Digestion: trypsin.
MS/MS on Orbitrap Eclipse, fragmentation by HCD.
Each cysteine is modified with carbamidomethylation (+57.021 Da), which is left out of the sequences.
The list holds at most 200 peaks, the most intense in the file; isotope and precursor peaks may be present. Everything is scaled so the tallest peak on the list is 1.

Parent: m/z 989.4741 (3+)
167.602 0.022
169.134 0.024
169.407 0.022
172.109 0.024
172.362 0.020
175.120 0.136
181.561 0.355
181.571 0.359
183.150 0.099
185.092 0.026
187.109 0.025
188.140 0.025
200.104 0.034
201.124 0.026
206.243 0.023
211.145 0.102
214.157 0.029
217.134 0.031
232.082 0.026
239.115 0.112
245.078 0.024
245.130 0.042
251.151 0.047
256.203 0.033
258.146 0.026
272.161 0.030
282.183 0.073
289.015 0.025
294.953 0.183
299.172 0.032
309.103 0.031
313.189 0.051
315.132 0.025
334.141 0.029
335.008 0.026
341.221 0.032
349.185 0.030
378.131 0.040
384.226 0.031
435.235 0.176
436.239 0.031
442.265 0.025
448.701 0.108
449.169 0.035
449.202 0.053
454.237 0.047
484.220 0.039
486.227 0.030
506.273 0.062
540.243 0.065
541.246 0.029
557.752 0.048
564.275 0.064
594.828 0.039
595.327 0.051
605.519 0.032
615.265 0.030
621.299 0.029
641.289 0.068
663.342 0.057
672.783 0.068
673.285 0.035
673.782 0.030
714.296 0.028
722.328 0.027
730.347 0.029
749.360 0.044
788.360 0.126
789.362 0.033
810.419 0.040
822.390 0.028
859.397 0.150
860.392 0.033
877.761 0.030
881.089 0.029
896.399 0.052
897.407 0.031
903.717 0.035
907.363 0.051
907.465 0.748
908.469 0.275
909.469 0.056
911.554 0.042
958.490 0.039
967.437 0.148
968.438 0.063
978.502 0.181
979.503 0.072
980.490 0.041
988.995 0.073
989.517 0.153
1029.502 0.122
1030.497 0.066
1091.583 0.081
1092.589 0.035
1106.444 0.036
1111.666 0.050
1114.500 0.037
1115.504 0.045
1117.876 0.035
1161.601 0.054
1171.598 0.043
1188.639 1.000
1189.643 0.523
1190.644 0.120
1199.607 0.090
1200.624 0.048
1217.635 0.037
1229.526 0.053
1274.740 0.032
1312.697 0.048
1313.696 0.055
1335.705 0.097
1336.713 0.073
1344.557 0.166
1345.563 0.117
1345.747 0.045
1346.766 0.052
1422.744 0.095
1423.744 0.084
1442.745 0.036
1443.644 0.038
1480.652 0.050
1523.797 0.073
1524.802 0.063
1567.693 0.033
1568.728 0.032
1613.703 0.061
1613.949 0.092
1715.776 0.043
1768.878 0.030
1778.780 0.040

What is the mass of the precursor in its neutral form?
That works out to 2965.400 Da: (m/z − 1.00728) × 3.

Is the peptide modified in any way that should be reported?
Yes, namely oxidation on M8.

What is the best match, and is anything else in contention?
HTPVADQM[Oxidation]AFDDVTSFPLAPFVSQSSR, 0.99

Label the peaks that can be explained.
175.12  y1
349.19  y3
564.28  y5
663.34  y6
810.42  y7
907.47  y8
454.24  y8++
978.50  y9
1091.58  y10
1188.64  y11
594.83  y11++
1335.71  y12
1422.74  y13
1523.80  y14
239.12  b2
435.24  b4
506.27  b5
621.30  b6
749.36  b7
896.40  b8
448.70  b8++
967.44  b9
484.22  b9++
1114.50  b10
557.75  b10++
1229.53  b11
615.27  b11++
1344.56  b12
672.78  b12++
1443.64  b13
722.33  b13++
1778.78  b16
1171.60  y11-NH3
1613.70  b15-H2O
183.15  int PL-CO
187.11  int VS
201.12  int VT
211.15  int PL
217.13  int FP-CO
245.13  int FP
282.18  int PLA
315.13  int ADQ
334.14  int AFD
378.13  int FDD
449.17  int AFDD
436.24  b4 M+1
449.20  b8++ M+1
595.33  y11++ M+1
673.29  b12++ M+1
673.78  b12++ M+2
897.41  b8 M+1
908.47  y8 M+1
909.47  y8 M+2
968.44  b9 M+1
979.50  y9 M+1
1092.59  y10 M+1
1115.50  b10 M+1
1189.64  y11 M+1
1190.64  y11 M+2
1336.71  y12 M+1
1345.56  b12 M+1
1423.74  y13 M+1
1524.80  y14 M+1

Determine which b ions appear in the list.
b2, b4, b5, b6, b7, b8, b9, b10, b11, b12, b13 and b16.

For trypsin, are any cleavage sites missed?
It has none.

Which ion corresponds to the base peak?
m/z 1188.639 represents y11, namely the last 11 residues (PLAPFVSQSSR), charge 1+.

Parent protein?
Ferulic acid decarboxylase 1 (FDC1, Q03034), residues 425 to 451.